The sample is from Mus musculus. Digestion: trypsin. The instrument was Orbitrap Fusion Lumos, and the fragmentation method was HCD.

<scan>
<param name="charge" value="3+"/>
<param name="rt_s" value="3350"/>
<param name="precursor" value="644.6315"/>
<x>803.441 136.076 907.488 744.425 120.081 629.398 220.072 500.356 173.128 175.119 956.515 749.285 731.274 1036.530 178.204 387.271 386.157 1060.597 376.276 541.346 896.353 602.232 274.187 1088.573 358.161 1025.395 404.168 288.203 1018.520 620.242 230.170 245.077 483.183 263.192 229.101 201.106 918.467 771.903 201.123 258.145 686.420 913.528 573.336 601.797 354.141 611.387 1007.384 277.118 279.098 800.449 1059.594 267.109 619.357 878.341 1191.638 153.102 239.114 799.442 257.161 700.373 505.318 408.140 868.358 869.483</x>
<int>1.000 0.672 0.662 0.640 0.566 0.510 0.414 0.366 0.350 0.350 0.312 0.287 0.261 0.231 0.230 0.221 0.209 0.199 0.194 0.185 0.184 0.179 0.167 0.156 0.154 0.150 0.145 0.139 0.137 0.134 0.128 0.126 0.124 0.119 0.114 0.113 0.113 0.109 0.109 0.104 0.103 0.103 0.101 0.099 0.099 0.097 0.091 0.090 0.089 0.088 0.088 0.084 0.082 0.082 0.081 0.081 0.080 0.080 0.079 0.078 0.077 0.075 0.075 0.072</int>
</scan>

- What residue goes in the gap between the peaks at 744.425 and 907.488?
  For a gap of 163.063, the match is tyrosine (Y), with residue mass 163.063.

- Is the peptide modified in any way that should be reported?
  No, none to report.

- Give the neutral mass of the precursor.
  Applying (m/z − 1.00728) × 3 yields 1930.873 Da.

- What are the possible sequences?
  EHHTDEFEYDELIVR - firm, 99%

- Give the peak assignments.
  120.081 Imm-F
136.076 Imm-Y
175.119 y1
239.114 a2
245.077 internal-DE
257.161 y2-NH3
267.109 b2
274.187 y2
277.118 internal-EF
279.098 internal-YD
354.141 internal-HTD
358.161 internal-DEL
386.157 b3-H2O
387.271 y3
404.168 b3
408.140 internal-EYD
483.183 internal-HTDE
500.356 y4
602.232 b5-H2O
611.387 y5-H2O
620.242 b5
629.398 y5
731.274 b6-H2O
744.425 y6
749.285 b6
868.358 a7
878.341 b7-H2O
896.353 b7
907.488 y7
1007.384 b8-H2O
1018.520 y8-H2O
1025.395 b8
1036.530 y8